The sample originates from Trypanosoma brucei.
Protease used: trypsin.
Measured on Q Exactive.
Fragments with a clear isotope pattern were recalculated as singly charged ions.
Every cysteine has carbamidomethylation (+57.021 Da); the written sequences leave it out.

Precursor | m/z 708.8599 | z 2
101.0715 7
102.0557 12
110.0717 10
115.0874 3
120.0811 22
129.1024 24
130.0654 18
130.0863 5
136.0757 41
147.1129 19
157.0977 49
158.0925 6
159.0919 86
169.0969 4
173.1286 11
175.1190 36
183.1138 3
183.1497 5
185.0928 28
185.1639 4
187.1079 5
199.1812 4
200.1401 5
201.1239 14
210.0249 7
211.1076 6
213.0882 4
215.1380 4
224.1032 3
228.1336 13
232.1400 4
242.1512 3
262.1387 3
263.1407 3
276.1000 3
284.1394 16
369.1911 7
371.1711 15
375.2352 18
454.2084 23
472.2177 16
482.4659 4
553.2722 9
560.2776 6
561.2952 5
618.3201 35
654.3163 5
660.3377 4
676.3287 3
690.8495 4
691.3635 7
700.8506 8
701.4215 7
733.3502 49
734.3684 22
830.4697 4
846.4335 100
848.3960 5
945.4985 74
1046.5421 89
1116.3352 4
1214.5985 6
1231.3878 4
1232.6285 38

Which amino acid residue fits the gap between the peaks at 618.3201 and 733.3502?
The gap is 115.0301, which matches aspartate (D), residue mass 115.0269.

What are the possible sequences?
SPWTVLDQDTVR
Confidence: secure, 99%
Could also be: n/a

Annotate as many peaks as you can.
y(1)+ 175.12, y(3)+ 375.24, y(5)+ 618.32, y(6)+ 733.35, y(7)+ 846.43, y(8)+ 945.50, y(9)+ 1046.54, y(10)+ 1232.63, b(2)+ 185.09, b(3)+ 371.17, b(4)+ 472.22, y(1)-NH3+ 158.09, b(4)-H2O+ 454.21, b(5)-H2O+ 553.27, a(2)+ 157.10, internal TV-CO 173.13, internal TV-H2O 183.11, internal TV 201.12, internal PW 284.14, immonium Q 101.07, immonium W 159.09

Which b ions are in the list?
b2, b3 and b4.

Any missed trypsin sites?
No missed cleavages.

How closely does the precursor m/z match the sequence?
The deviation from the calculated m/z of 708.8595 is +0.5 ppm.

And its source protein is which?
Uncharacterized protein (Tb11.03.0330, Q387G9), residues 541 to 552.